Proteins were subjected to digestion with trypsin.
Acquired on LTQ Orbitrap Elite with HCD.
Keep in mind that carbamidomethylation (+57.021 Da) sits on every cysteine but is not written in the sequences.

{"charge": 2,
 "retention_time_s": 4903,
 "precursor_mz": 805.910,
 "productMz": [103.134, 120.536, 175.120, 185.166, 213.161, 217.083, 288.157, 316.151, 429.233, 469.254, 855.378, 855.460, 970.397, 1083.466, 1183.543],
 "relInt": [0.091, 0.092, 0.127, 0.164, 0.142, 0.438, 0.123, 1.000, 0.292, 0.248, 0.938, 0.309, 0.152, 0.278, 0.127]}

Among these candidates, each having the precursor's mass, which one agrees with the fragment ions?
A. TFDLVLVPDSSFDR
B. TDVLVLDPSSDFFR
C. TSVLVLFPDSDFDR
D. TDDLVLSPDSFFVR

Option B, TDVLVLDPSSDFFR.

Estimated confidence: confident, 99%
Annotation:
y1: 175.12
VL-CO internal: 185.17
VL internal: 213.16
b2: 217.08
a3: 288.16
b3: 316.15
b4: 429.23
y3: 469.25
y7: 855.38
y8: 970.40